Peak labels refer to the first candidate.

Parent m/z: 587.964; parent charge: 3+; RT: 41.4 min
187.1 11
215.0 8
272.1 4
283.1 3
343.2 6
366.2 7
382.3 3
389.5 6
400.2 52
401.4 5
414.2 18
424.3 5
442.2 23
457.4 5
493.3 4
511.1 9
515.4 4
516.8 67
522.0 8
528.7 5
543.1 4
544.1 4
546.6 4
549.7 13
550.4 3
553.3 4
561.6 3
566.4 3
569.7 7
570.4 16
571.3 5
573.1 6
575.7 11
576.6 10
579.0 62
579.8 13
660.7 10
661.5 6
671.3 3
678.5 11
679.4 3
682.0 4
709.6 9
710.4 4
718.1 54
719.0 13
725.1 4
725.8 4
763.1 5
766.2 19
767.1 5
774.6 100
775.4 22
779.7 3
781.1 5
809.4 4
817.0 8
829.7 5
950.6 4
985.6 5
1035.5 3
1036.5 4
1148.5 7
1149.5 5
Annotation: a2+ (187.1), b2+ (215.0), y3-H2O+ (382.3), y3+ (400.2), y3+ M+1 (401.4), a4+ (414.2), b4-H2O+ (424.3), b4+ (442.2), b8++ (493.3), y4+ (515.4), y12+++ (516.8), y8++ (546.6), y13+++ (549.7), y10++ (660.7), b6+ (671.3), y5+ (678.5), y5+ M+1 (679.4), b11++ (682.0), y11++ (718.1), y12++ (774.6), b8+ (985.6)
Top hit: DVLNNDK[+57.0215]EVYDPRK
Estimated probability: 45%
Alternative assignments: DVLNNDKE[+57.0215]VYDPRK (25%); something else (30%)
Positional isomers that this scan does not fully resolve.

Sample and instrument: Organism(s): Staphylococcus aureus subsp. aureus str. Newman. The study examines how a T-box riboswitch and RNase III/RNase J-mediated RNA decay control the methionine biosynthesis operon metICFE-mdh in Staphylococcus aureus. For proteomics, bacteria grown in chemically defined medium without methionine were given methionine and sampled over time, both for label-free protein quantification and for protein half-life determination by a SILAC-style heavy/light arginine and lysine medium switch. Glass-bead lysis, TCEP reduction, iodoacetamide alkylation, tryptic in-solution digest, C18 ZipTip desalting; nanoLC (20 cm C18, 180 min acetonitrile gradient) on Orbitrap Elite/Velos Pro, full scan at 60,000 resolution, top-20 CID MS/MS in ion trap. Digestion protease: trypsin. The data were collected using CID fragmentation. Fragments were measured at unit resolution, so match them within 0.5 m/z.